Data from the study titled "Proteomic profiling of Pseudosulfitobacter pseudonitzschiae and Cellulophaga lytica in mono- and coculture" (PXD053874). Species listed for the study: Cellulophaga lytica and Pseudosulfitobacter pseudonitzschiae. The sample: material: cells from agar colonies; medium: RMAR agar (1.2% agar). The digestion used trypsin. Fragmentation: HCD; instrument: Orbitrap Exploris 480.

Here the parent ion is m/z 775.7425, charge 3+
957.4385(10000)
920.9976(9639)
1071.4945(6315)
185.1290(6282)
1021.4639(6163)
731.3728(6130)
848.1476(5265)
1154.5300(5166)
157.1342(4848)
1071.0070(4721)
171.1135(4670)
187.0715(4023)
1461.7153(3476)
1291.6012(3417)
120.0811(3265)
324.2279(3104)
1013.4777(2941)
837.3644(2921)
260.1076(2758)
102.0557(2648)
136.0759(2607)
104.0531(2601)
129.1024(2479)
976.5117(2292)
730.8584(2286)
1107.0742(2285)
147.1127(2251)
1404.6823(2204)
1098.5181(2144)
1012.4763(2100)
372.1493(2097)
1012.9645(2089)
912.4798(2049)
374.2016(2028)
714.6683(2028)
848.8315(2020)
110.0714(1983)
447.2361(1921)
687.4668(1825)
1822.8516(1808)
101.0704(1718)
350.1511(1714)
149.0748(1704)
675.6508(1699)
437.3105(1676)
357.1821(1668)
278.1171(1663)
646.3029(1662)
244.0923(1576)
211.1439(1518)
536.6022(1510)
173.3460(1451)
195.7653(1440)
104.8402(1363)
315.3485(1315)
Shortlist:
  LGEGQPLLILHGFLGMSDNWK | very likely, 90%
PTMs: none; Mass error: +3.0 ppm; Bonds covered: 9 of 20; Protein's organism: Cellulophaga lytica; Termini: one end was not made by the enzyme; Stretches of unproven order: L1-G2, E3-G4, P6-I9, G12-L14, G15-D18, N19-W20
Peak assignments:
ion	m/z
immonium Q	101.0704
immonium E	102.0557
immonium M	104.0531
immonium H	110.0714
immonium F	120.0811
y1-H2O	129.1024
y1	147.1127
b2	171.1135
internal GEG	244.0923
internal PLL	324.2279
b4	357.1821
y3	447.2361
y11²⁺	646.3029
y7	837.3644
y16-NH3²⁺	912.4798
y16²⁺	920.9976
y17-NH3²⁺	976.5117
y10	1154.5300
y11	1291.6012
y12	1404.6823